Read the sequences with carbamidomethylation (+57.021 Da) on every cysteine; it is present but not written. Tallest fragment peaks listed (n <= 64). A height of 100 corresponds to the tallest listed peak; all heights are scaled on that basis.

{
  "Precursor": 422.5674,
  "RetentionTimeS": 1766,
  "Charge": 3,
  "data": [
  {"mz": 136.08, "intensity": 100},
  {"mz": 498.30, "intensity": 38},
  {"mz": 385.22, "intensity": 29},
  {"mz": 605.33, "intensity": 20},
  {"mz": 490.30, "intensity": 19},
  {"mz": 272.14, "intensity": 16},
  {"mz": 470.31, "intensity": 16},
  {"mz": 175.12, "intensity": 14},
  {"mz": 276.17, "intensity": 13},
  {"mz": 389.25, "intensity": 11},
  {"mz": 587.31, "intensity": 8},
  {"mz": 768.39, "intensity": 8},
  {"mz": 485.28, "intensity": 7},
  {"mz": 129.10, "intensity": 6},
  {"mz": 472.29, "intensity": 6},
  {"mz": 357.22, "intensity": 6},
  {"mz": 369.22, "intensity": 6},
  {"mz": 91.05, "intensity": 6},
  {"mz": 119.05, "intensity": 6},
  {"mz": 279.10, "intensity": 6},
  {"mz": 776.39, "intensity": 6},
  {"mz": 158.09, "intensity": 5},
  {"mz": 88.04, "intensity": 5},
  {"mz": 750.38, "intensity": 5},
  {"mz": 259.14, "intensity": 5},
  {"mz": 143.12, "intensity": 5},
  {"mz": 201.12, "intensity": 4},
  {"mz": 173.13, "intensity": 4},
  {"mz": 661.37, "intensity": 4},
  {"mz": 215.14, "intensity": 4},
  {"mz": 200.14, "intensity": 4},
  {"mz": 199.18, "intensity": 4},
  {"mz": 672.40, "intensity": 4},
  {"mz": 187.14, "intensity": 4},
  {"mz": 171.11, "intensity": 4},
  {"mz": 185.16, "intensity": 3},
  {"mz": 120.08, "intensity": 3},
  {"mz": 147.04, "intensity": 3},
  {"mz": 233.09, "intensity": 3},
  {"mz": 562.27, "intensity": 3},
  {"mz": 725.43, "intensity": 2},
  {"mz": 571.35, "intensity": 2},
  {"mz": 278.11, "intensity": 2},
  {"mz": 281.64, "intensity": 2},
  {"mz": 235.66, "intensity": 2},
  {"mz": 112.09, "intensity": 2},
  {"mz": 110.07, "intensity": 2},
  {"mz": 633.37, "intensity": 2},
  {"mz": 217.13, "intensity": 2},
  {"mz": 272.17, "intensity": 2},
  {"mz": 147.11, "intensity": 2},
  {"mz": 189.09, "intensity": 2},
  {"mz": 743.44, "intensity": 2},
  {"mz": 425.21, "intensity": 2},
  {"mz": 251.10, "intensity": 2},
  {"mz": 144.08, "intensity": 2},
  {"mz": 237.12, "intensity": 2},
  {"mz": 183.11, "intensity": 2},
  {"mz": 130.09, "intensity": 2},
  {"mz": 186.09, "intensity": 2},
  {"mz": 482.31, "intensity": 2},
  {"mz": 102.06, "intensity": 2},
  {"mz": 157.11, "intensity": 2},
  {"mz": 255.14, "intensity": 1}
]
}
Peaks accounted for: 88.04: imm D, 112.09: imm R-NH3, 136.08: imm Y, 157.11: y1-H2O+, 158.09: y1-NH3+, 175.12: y1+, 187.14: TL-CO internal, 215.14: TL internal, 251.10: YD-CO internal, 259.14: y2-NH3+, 272.14: b2+, 276.17: y2+, 279.10: YD internal, 357.22: a3+, 385.22: b3+, 389.25: y3+, 470.31: a4+, 472.29: y4-H2O+, 490.30: y4+, 498.30: b4+, 587.31: y5-H2O+, 605.33: y5+, 633.37: a5+, 661.37: b5+, 750.38: y6-H2O+, 768.39: y6+, 776.39: b6+
Candidates: {"RDLIYDTLTR": 0.99}
Elemental formula: C55H92N16O18
Matched intensity: 76%
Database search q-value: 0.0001
Source protein: Aminotransferase (Cthe_0580, A3DCY7)
Precursor neutral mass: 1264.680 Da
Residues whose order the peaks leave open: R1-D2

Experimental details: Conditions of this sample: organism: SEM1b microbial consortium (Ruminiclostridium thermocellum, Coprothermobacter proteolyticus, Methanothermobacter thermautotrophicus and others); material: cells from culture; medium: spruce cellulose medium; time: 23 h. Cleaved with trypsin. The mass spectrometer used was Q Exactive, with HCD as the fragmentation method.